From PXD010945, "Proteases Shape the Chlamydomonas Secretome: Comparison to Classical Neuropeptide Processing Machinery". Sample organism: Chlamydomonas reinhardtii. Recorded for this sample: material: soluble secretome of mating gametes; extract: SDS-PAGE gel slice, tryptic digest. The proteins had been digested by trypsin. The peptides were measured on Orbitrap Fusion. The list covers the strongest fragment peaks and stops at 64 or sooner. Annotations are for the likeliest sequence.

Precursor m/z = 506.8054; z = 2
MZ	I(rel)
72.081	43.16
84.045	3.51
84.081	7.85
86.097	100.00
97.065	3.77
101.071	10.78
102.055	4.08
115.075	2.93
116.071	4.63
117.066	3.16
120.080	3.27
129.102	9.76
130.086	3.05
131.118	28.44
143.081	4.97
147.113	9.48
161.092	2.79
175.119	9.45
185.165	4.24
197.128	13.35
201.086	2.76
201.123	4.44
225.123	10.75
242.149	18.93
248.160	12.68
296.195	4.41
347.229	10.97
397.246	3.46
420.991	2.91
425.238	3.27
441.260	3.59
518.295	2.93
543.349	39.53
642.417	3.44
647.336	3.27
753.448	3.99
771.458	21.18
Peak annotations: y1 +K (147.113), y2 +T (248.160), y3 +V (347.229), y5 +PV (543.349), y6 +V (642.417), y7 +E (771.458), b2 +LQ (242.149), y1-H2O (129.102), y1-NH3 (130.086), y7-H2O (753.448), y8-H2O++ (441.260), b2-NH3 (225.123), int(VP) (197.128), int(VT) (201.123), int(VPV) (296.195), int(PVVT) (397.246), int(EVPV) (425.238), immonium V (72.081), immonium E-H2O (84.045), immonium K-NH3 (84.081), immonium L/I (86.097), immonium Q (101.071), immonium E (102.055)
Call: LQEVPVVTK (firm, 99%)
Share of listed intensity explained: 81%
Bond coverage: 6 of 8
Organism: Chlamydomonas reinhardtii
Observed mass: 1011.596 Da